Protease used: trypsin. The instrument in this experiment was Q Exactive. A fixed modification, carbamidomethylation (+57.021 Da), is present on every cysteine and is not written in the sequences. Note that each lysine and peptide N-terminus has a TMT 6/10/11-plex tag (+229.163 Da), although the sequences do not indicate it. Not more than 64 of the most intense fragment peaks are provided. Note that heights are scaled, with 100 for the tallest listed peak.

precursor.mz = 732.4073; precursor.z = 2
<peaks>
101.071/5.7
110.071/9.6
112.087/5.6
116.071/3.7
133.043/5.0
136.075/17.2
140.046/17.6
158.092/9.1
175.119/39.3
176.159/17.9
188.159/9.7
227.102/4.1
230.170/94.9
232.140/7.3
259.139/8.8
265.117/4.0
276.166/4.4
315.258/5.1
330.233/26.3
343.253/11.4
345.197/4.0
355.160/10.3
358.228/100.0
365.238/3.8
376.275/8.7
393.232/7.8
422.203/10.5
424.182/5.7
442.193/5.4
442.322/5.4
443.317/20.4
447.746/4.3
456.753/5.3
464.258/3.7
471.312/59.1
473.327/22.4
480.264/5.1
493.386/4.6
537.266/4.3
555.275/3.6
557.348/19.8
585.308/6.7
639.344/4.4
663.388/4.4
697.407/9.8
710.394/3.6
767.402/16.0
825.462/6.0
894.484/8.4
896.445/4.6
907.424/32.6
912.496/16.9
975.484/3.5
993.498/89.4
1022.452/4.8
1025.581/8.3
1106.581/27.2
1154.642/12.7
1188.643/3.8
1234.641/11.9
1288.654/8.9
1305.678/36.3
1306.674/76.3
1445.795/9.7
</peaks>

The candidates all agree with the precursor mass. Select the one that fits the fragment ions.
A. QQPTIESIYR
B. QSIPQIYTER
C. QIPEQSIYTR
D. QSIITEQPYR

C, peptide QIPEQSIYTR. Matching the b and y ions to the spectrum gives 3 for A, 3 for B, 14 for C and 3 for D.

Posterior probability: 0.99
Identified fragments:
ion	m/z
b1	358.228
intact tag	230.170
y8	993.498
b2	471.312
y1	175.119
y9	1106.581
a1	330.233
a2	443.317
Imm-Y	136.075
b6	912.496
y6	767.402
y3-17	422.203
int PEQ	355.160
b4	697.407
y1-17	158.092
y2-17	259.139
b6-18	894.484
b7	1025.581
b5	825.462
Imm-Q	101.071
Imm-R-17	112.087
int PEQS	442.193
y7	896.445
y5	639.344
y2	276.166
int PE	227.102
int YT	265.117
b8	1188.643
int PEQSI	555.275
y8-18	975.484